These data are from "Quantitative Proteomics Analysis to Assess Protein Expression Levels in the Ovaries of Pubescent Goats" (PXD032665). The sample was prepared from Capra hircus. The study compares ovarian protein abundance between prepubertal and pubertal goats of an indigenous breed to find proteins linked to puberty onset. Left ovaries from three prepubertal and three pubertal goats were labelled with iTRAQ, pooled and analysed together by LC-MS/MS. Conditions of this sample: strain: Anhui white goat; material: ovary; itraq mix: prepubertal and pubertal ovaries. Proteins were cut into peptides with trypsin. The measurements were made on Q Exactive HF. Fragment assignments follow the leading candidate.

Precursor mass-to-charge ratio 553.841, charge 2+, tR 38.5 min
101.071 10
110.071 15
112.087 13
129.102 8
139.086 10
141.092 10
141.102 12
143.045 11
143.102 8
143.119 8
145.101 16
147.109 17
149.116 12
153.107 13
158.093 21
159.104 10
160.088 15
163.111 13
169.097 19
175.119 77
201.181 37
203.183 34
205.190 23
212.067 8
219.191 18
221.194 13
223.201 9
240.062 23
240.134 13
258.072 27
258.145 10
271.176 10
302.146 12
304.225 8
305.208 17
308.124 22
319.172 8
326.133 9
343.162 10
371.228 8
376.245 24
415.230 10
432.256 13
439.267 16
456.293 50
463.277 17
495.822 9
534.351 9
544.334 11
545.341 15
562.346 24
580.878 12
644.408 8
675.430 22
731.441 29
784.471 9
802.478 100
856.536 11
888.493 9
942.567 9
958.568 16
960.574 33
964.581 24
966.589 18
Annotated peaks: 112.087: imm R-NH3, 158.093: y1-NH3+, 175.119: y1+, 240.134: internal-LGS-H2O, 258.145: internal-LGS, 302.146: y3-NH3+, 319.172: y3+, 371.228: internal-LLGS, 376.245: b1+, 415.230: y4-NH3+, 432.256: y4+, 463.277: b2+, 534.351: a3+, 544.334: b3-H2O+, 545.341: y5+, 562.346: b3+, 644.408: y6+, 675.430: b4+, 731.441: y7+
Leading candidate: [+304.2054]-ASVLLGSR - 0.99
Mods: an iTRAQ 8-plex tag on the N-terminus | Calculated mass: 1105.6762 Da | Explained intensity: 30% | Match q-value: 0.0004 | Source protein: Nuclear pore complex protein Nup93 (NUP93, A0A8C2RNI1) | Measured neutral mass: 1105.667 Da | Order not fixed by the main ion series: G6-S7